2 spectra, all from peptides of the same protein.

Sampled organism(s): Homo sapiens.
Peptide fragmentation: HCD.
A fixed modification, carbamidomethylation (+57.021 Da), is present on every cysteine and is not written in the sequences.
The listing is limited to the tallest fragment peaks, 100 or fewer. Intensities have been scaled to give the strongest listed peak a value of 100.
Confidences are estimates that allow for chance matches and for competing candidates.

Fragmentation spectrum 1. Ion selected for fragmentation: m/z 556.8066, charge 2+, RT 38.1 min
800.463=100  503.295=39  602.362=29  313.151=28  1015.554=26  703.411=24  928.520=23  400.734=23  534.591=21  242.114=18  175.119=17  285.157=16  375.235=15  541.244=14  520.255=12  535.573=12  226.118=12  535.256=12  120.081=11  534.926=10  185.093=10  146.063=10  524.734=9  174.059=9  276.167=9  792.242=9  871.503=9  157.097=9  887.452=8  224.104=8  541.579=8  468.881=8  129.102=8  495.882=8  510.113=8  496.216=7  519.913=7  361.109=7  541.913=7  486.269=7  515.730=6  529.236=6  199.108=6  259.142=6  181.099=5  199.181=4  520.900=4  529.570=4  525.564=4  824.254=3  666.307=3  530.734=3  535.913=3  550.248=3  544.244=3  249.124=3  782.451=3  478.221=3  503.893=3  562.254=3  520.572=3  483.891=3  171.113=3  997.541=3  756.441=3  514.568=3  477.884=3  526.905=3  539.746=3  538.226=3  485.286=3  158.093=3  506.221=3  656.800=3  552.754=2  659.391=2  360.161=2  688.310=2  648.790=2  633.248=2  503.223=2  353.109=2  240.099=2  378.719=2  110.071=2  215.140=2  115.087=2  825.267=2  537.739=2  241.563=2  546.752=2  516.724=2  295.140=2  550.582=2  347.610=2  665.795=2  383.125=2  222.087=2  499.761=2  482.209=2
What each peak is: 175.119: y1; 276.167: y2; 375.235: y3; 503.295: y4; 602.362: y5; 703.411: y6; 800.463: y7; 400.734: y7^2+; 871.503: y8; 928.520: y9; 1015.554: y10; 185.093: b2; 242.114: b3; 313.151: b4; 158.093: y1-NH3; 259.142: y2-NH3; 485.286: y4-H2O; 486.269: y4-NH3; 782.451: y7-H2O; 997.541: y10-H2O; 224.104: b3-H2O; 295.140: b4-H2O; 157.097: a2; 285.157: a4; 171.113: internal PT-CO; 181.099: internal PT-H2O; 199.108: internal PT; 226.118: internal GAP
Top hit: PSGAPTVQVTR
Conf.: confident, 99%

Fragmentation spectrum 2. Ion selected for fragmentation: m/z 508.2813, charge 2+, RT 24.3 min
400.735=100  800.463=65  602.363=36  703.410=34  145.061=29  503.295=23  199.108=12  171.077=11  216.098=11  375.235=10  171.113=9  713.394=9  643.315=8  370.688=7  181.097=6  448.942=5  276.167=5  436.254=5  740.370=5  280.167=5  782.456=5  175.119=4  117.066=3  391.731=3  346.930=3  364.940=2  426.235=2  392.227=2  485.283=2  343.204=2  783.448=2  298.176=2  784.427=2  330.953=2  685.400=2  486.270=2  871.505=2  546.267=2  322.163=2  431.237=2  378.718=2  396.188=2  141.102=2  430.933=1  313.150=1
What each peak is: 175.119: y1; 276.167: y2; 375.235: y3; 503.295: y4; 602.363: y5; 703.410: y6; 800.463: y7; 400.735: y7^2+; 871.505: y8; 436.254: y8^2+; 145.061: b2; 216.098: b3; 313.150: b4; 485.283: y4-H2O; 486.270: y4-NH3; 685.400: y6-H2O; 343.204: y6-H2O^2+; 782.456: y7-H2O; 391.731: y7-H2O^2+; 392.227: y7-NH3^2+; 396.188: b5-H2O; 117.066: a2; 171.113: internal PT-CO; 181.097: internal PT-H2O; 199.108: internal PT; 280.167: internal PTV-H2O; 298.176: internal PTV; 426.235: internal PTVQ
Top hit: SGAPTVQVTR
Conf.: confident, 99%

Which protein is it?
Neurogenin-3 (NEUROG3, Q9Y4Z2).

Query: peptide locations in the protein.
PSGAPTVQVTR (5-15), SGAPTVQVTR (6-15).

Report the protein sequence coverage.
Covered: 11 of 214 residues = 5%.